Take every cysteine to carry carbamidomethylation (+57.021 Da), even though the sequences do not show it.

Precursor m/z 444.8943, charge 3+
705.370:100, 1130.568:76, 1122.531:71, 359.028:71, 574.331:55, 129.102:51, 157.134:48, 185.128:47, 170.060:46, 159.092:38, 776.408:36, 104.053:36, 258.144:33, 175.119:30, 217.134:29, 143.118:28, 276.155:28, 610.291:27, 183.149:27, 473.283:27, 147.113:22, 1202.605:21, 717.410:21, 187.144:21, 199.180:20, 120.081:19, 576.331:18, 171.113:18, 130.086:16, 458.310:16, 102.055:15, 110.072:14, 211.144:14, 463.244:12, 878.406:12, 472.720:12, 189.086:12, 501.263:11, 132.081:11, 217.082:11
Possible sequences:
1. LPPFETEKDEK (99%)
PTMs: none
Formula: C60H93N13O21
Matched intensity: 28%
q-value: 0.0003
Species: Nematostella vectensis
Peak annotations: 102.055 immonium E | 120.081 immonium F | 129.102 y1-H2O | 130.086 y1-NH3 | 147.113 y1 | 183.149 a2 | 211.144 b2 | 258.144 y2-H2O | 276.155 y2 | 501.263 y4-H2O | 610.291 y10++ | 878.406 y7 | 1122.531 y9

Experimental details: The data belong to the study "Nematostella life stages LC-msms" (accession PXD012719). The biological source of the sample is Nematostella vectensis. Eggs dejellied with cysteine; lysis in 8 M urea/ammonium bicarbonate, DTT/iodoacetamide, trypsin digestion, C18 StageTip desalting; nanoUHPLC 180-min gradient on 50 cm PepMap C18, Q Exactive Plus, data-dependent top-15 HCD. Enzyme: trypsin. The peak lists were processed by MaxQuant, which moves fragments of known charge to their 1+ m/z.